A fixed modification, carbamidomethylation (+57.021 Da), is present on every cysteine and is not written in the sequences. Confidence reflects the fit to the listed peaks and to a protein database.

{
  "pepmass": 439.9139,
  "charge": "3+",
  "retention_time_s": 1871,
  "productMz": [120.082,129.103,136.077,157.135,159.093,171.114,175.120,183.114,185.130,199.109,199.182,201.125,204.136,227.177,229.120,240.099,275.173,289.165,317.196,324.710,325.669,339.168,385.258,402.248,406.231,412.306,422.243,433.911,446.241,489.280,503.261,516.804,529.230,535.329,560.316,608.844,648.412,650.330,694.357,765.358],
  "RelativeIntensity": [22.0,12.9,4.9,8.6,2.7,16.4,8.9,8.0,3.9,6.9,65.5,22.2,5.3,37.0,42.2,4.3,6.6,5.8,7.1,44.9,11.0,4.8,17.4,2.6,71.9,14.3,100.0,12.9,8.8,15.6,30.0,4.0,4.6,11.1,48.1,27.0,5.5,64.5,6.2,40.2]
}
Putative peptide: TPSNELYKPLR
Confidence in the match: probable, 85%
Other possibilities: anything else (outside chance, 15%)
Formula: C59H96N16O18
Precursor error: +8.4 ppm
Backbone bonds with an ion: 6 of 10
Order not fixed by the main ion series: N4-E5, L6-K8, P9-L10
Peaks accounted for: 136.077 is Y immonium, 171.114 is a2+, 175.120 is y1+, 199.109 is b2+, 385.258 is y3+, 406.231 is y10+++, 433.911 is precursor-H2O+++, 516.804 is y8++, 529.230 is b5+, 560.316 is y9++, 608.844 is y10++

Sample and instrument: The analysed material came from Homo sapiens. Note that fragmentation was by HCD.